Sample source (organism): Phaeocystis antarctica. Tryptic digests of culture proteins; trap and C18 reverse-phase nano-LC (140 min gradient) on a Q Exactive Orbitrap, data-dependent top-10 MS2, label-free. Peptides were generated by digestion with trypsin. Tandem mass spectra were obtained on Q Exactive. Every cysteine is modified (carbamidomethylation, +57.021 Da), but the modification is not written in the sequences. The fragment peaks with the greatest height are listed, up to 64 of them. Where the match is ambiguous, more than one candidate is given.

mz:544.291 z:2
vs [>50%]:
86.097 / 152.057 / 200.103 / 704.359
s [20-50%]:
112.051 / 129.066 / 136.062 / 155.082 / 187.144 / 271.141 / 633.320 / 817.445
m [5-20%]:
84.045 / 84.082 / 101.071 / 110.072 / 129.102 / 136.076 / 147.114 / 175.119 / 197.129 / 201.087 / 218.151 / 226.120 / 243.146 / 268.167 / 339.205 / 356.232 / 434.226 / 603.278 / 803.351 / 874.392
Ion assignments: 147.114 (y1); 218.151 (y2); 434.226 (y4); 633.320 (y6); 704.359 (y7); 817.445 (y8); 129.066 (b2); 200.103 (b3); 271.141 (b4); 129.102 (y1-H2O); 101.071 (a2); 243.146 (a4); 201.087 (EA internal); 84.045 (imm(E-H2O)); 84.082 (imm(K-NH3)); 86.097 (imm(L/I))
Suggested sequence: AGAALAAQSEAK
Chance of being right: 99%
Other candidates: none close
Mods: none
Intensity explained: 56%
Bonds covered: 8 of 11
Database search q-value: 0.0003
Protein: Uncharacterized protein (PANT1444_LOCUS1654, A0A7S0DYN5)
Taxon: Phaeocystis antarctica
Order not fixed by the main ion series: A1-G2, A7-Q8, S9-E10